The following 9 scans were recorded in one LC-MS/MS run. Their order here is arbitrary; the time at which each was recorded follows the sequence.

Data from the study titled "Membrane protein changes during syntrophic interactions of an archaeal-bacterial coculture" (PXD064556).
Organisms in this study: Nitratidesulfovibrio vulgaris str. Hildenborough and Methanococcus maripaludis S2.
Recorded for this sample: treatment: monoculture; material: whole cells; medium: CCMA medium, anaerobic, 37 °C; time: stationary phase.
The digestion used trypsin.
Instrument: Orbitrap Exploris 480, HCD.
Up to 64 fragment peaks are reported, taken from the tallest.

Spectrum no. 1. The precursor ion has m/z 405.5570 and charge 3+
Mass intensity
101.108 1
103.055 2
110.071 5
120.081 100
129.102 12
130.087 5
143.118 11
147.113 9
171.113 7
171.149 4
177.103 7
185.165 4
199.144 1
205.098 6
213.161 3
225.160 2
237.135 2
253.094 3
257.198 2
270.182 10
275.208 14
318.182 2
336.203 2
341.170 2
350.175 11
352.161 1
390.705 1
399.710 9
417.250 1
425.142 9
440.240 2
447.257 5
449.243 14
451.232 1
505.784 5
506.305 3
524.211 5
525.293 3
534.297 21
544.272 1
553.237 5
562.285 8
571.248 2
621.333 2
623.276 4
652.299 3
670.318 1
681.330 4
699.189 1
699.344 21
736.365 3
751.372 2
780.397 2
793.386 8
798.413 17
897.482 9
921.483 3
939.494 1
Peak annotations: 147.11 is y1 +K | 275.21 is y2 +K | 447.26 is y4 +GD | 562.29 is y5 +D | 699.34 is y6 +H | 350.18 is y6++ | 798.41 is y7 +V | 399.71 is y7++ | 897.48 is y8 +V | 449.24 is y8++ | 505.78 is y9++ +I | 534.30 is y10++ +G | 205.10 is b2 +FG | 318.18 is b3 +I | 417.25 is b4 +V | 129.10 is y1-H2O | 130.09 is y1-NH3 | 257.20 is y2-H2O | 544.27 is y5-H2O | 681.33 is y6-H2O | 341.17 is y6-H2O++ | 780.40 is y7-H2O | 390.71 is y7-H2O++ | 440.24 is y8-H2O++ | 525.29 is y10-H2O++ | 177.10 is a2 | 143.12 is int. GI-CO | 171.11 is int. GI | 171.15 is int. VV-CO | 185.17 is int. IV-CO | 199.14 is int. VV | 213.16 is int. IV | 237.14 is int. VH | 253.09 is int. HD | 270.18 is int. GIV | 336.20 is int. VVH | 352.16 is int. VHD | 425.14 is int. HDGD | 451.23 is int. VVHD | 101.11 is imm. K | 110.07 is imm. H | 120.08 is imm. F
Potential peptides: {"FGIVVHDGDKK": "almost certain"}
RT (min): 12.7

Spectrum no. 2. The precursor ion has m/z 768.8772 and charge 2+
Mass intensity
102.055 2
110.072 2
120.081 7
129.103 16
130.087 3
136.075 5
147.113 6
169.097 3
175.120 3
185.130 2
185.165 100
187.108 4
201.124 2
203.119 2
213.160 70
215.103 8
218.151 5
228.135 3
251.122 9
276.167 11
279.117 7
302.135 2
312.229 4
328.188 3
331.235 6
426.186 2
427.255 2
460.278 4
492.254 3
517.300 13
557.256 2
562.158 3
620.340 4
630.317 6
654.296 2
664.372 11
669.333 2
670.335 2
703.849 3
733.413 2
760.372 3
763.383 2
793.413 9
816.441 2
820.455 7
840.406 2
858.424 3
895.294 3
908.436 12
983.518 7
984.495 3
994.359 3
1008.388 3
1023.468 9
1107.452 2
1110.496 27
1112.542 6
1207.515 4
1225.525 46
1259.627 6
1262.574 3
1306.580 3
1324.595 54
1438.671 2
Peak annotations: 147.11 is y1 +K | 218.15 is y2 +A | 331.24 is y3 +L | 460.28 is y4 +E | 517.30 is y5 +G | 664.37 is y6 +F | 793.41 is y7 +E | 908.44 is y8 +D | 1023.47 is y9 +D | 1110.50 is y10 +S | 1225.53 is y11 +D | 1324.60 is y12 +V | 213.16 is b2 +VI | 312.23 is b3 +V | 427.26 is b4 +D | 129.10 is y1-H2O | 130.09 is y1-NH3 | 201.12 is y2-NH3 | 1207.52 is y11-H2O | 1306.58 is y12-H2O | 185.17 is a2 | 760.37 is precursor-NH3++ | 185.13 is int. LA | 187.11 is int. VD-CO | 215.10 is int. VD | 302.14 is int. VDS | 328.19 is int. IVD | 102.06 is imm. E | 120.08 is imm. F
Potential peptides: {"VIVDSDDEFGELAK": "almost certain"}
RT (min): 28.6

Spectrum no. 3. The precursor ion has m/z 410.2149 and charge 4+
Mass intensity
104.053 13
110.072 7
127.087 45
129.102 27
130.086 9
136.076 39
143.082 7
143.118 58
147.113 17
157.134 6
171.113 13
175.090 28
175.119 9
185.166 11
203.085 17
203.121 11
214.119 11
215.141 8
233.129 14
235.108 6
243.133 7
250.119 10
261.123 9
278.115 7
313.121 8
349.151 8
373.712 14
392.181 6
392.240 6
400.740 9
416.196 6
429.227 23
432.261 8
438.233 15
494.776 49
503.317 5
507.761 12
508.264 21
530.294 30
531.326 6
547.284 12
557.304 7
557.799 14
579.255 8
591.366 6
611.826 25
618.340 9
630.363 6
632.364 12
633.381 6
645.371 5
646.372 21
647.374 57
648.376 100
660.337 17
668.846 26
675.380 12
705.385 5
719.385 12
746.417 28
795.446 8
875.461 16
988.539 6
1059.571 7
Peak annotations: 147.11 is y1 +K | 432.26 is y3 +RE | 547.28 is y4 +D | 675.38 is y5 +K | 746.42 is y6 +A | 373.71 is y6++ | 875.46 is y7 +E | 438.23 is y7++ | 988.54 is y8 +L | 494.78 is y8++ | 1059.57 is y9 +A | 530.29 is y9++ | 611.83 is y10++ +Y | 668.85 is y11++ +N | 203.09 is b2 +AM | 416.20 is b4 +VN | 579.26 is b5 +Y | 129.10 is y1-H2O | 130.09 is y1-NH3 | 429.23 is y7-H2O++ | 660.34 is y11-NH3++ | 175.09 is a2 | 214.12 is int. VN | 215.14 is int. LE-CO | 235.11 is int. YA | 243.13 is int. LE | 250.12 is int. NY-CO | 278.12 is int. NY | 349.15 is int. NYA | 104.05 is imm. M | 136.08 is imm. Y
Potential peptides: {"AMVNYALEAKDREK": "almost certain"}
RT (min): 15.7

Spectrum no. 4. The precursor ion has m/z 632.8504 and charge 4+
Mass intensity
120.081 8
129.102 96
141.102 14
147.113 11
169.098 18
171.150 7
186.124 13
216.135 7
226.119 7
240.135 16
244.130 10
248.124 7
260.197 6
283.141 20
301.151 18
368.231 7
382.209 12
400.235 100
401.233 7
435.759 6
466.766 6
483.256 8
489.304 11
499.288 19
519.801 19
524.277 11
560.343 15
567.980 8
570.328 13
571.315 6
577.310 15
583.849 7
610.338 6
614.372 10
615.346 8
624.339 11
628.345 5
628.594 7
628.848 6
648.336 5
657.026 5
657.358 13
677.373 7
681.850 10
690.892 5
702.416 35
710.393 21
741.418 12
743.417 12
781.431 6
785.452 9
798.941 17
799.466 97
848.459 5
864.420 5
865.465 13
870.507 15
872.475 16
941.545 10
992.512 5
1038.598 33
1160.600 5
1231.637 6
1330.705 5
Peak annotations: 147.11 is y1 +K | 260.20 is y2 +L | 489.30 is y4 +TQ | 560.34 is y5 +A | 702.42 is y7 +AA | 799.47 is y8 +P | 400.24 is y8++ | 870.51 is y9 +A | 435.76 is y9++ | 941.55 is y10 +A | 1038.60 is y11 +P | 519.80 is y11++ | 583.85 is y12++ +K | 690.89 is y14++ +VD | 741.42 is y15++ +T | 798.94 is y16++ +D | 872.48 is y17++ +F | 677.37 is y20+++ +ASK | 710.39 is y21+++ +V | 743.42 is y22+++ +V | 301.15 is b3 +DGK | 499.29 is b5 +VV | 570.33 is b6 +A | 657.36 is b7 +S | 785.45 is b8 +K | 466.77 is b9++ +F | 524.28 is b10++ +D | 624.34 is b12++ +TV | 681.85 is b13++ +D | 865.47 is b17++ | 577.31 is b17+++ | 657.03 is b20+++ +PAA | 129.10 is y1-H2O | 283.14 is b3-H2O | 382.21 is b4-H2O | 628.35 is precursor-H2O++++ | 628.59 is precursor-NH3++++ | 141.10 is int. PA-CO | 169.10 is int. PA | 186.12 is int. GK | 216.14 is int. SK | 240.14 is int. PAA | 244.13 is int. DK | 368.23 is int. KPAA | 120.08 is imm. F | 628.85 is precursor-NH3++++ 13C
Potential peptides: {"DGKVVASKFDTVDKPAAPAAATQLK": "almost certain"}
RT (min): 18.6

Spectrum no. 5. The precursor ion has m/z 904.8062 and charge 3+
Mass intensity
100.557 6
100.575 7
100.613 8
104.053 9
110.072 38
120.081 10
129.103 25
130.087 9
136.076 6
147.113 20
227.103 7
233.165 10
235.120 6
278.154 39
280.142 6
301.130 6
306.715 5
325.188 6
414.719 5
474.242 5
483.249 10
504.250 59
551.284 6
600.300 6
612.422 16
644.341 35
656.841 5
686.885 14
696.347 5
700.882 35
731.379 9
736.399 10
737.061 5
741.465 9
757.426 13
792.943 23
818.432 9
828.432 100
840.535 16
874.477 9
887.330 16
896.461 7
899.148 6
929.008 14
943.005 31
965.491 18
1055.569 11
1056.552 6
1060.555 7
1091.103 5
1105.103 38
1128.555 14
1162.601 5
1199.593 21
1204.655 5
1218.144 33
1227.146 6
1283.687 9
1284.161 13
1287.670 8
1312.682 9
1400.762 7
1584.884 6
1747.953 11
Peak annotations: 147.11 is y1 +K | 278.15 is y2 +M | 504.25 is y4 +PE | 731.38 is y7 +GAV | 828.43 is y8 +P | 414.72 is y8++ | 965.49 is y9 +H | 483.25 is y9++ | 1128.56 is y10 +Y | 1199.59 is y11 +A | 600.30 is y11++ | 1312.68 is y12 +I | 656.84 is y12++ | 1162.60 is y21++ | 1060.56 is b9 | 1287.67 is b11 +LN | 644.34 is b11++ | 1400.76 is b12 +I | 700.88 is b12++ | 757.43 is b13++ +I | 1584.88 is b14 +A | 792.94 is b14++ | 1747.95 is b15 +Y | 874.48 is b15++ | 943.01 is b16++ +H | 1055.57 is b19++ +PGA | 1105.10 is b20++ +V | 1218.14 is b22++ +PE | 129.10 is y1-H2O | 130.09 is y1-NH3 | 474.24 is y9-H2O++ | 818.43 is y15-NH3++ | 233.17 is a2 | 227.10 is int. PE | 235.12 is int. HP | 301.13 is int. YH | 325.19 is int. PGAV | 551.28 is int. PGAVPE | 104.05 is imm. M | 110.07 is imm. H | 120.08 is imm. F | 136.08 is imm. Y
Potential peptides: {"IFKDLGRDDLNIIAYHPGAVPEMK": "highly likely"}
RT (min): 30.6

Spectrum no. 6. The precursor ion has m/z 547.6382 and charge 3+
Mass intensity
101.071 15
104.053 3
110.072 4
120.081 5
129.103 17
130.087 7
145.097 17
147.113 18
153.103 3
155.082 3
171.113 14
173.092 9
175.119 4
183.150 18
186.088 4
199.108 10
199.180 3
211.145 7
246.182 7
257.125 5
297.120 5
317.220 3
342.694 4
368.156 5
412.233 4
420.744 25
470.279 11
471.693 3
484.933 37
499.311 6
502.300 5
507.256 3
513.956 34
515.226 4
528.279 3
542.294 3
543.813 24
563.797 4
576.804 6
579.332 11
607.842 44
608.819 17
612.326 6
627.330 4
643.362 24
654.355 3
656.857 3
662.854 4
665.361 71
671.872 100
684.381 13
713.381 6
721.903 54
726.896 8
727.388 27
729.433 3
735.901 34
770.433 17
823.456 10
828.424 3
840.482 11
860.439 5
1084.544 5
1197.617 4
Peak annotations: 147.11 is y1 +K | 246.18 is y2 +V | 317.22 is y3 +A | 502.30 is y5 +NA | 729.43 is y7 +NI | 608.82 is y11++ | 665.36 is y12++ +L | 721.90 is y13++ +I | 770.43 is y14++ +P | 513.96 is y14+++ | 199.11 is b2 +TP | 627.33 is b11++ | 662.85 is b12++ +A | 129.10 is y1-H2O | 130.09 is y1-NH3 | 171.11 is a2 | 257.13 is int. NAA | 515.23 is int. REDN
Potential peptides: {"TPILSREDNINAAVK": "almost certain"}
RT (min): 19.1

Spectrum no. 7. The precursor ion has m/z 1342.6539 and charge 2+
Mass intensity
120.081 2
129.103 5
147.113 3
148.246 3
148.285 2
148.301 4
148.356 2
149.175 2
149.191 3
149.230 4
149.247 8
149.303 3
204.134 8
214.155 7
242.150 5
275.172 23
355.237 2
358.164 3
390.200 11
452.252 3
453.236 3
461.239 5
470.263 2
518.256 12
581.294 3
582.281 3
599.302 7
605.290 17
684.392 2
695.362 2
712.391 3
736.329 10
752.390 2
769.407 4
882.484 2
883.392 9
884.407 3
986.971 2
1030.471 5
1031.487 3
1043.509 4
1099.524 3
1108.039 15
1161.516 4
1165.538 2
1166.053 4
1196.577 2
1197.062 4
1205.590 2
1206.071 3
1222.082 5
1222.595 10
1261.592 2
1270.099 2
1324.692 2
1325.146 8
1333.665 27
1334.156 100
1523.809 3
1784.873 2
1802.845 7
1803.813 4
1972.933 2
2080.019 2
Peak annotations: 147.11 is y1 +K | 204.13 is y2 +G | 275.17 is y3 +A | 390.20 is y4 +D | 461.24 is y5 +A | 518.26 is y6 +G | 605.29 is y7 +S | 736.33 is y8 +M | 883.39 is y9 +F | 1030.47 is y10 +F | 1161.52 is y11 +M | 1802.85 is y17 | 1972.93 is y19 +GI | 986.97 is y19++ | 1043.51 is y20++ +L | 1108.04 is y21++ +E | 1165.54 is y22++ +D | 1222.08 is y23++ +L | 242.15 is b2 +QI | 355.24 is b3 +L | 470.26 is b4 +D | 599.30 is b5 +E | 712.39 is b6 +L | 769.41 is b7 +G | 882.48 is b8 +I | 1523.81 is b14 | 2080.02 is b18 | 1205.59 is b22++ | 129.10 is y1-H2O | 1099.52 is y21-NH3++ | 1270.10 is y24-NH3++ | 452.25 is b4-H2O | 453.24 is b4-NH3 | 581.29 is b5-H2O | 582.28 is b5-NH3 | 695.36 is b6-NH3 | 752.39 is b7-NH3 | 1784.87 is b16-NH3 | 1196.58 is b22-H2O++ | 1197.06 is b22-NH3++ | 214.16 is a2 | 684.39 is a6 | 1333.67 is precursor-H2O++ | 1334.16 is precursor-NH3++ | 358.16 is int. LDE | 120.08 is imm. F
Potential peptides: {"QILDELGIGGERLEMFFMSGADAGK": "highly likely"}
RT (min): 52.0

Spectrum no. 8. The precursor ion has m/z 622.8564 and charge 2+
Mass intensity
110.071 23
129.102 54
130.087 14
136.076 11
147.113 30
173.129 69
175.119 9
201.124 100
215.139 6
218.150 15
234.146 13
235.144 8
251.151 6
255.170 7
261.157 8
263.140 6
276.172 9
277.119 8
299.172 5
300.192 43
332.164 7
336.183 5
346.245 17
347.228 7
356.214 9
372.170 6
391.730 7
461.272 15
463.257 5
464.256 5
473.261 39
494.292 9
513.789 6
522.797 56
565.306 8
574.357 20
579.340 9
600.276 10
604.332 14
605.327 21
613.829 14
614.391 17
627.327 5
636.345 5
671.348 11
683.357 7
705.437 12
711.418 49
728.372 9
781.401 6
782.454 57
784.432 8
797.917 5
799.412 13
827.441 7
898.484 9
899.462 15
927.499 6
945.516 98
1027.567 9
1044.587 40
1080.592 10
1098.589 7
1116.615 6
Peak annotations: 147.11 is y1 +K | 218.15 is y2 +A | 346.25 is y3 +K | 461.27 is y4 +D | 574.36 is y5 +L | 711.42 is y6 +H | 356.21 is y6++ | 782.45 is y7 +A | 391.73 is y7++ | 945.52 is y8 +Y | 473.26 is y8++ | 1044.59 is y9 +V | 522.80 is y9++ | 579.34 is y10++ +L | 201.12 is b2 +SL | 300.19 is b3 +V | 463.26 is b4 +Y | 671.35 is b6 +AH | 336.18 is b6++ | 784.43 is b7 +L | 899.46 is b8 +D | 1027.57 is b9 +K | 1098.59 is b10 +A | 129.10 is y1-H2O | 130.09 is y1-NH3 | 927.50 is y8-H2O | 464.26 is y8-H2O++ | 513.79 is y9-H2O++ | 1080.59 is b10-H2O | 173.13 is a2 | 235.14 is int. VY-CO | 251.15 is int. HL | 263.14 is int. VY | 372.17 is int. YAH | 110.07 is imm. H | 136.08 is imm. Y
Potential peptides: {"SLVYAHLDKAK": "almost certain"}
RT (min): 13.2

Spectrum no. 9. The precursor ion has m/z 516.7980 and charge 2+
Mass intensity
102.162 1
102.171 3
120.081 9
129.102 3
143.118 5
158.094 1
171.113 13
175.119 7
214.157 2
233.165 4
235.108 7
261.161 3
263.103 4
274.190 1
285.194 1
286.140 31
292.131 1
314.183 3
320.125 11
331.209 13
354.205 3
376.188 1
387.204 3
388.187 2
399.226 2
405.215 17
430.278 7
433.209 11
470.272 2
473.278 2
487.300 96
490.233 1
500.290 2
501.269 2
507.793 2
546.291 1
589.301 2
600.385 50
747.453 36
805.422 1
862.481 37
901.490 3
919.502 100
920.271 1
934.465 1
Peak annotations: 175.12 is y1 +R | 274.19 is y2 +V | 331.21 is y3 +G | 430.28 is y4 +V | 487.30 is y5 +G | 600.39 is y6 +L | 747.45 is y7 +F | 862.48 is y8 +D | 919.50 is y9 +G | 171.11 is b2 +IG | 286.14 is b3 +D | 433.21 is b4 +F | 546.29 is b5 +L | 158.09 is y1-NH3 | 314.18 is y3-NH3 | 470.27 is y5-NH3 | 901.49 is y9-H2O | 143.12 is a2 | 405.22 is a4 | 507.79 is precursor-H2O++ | 233.17 is int. FL-CO | 235.11 is int. DF-CO | 261.16 is int. FL | 263.10 is int. DF | 320.13 is int. GDF | 376.19 is int. DFL | 120.08 is imm. F
Potential peptides: {"IGDFLGVGVR": "almost certain"}
RT (min): 31.0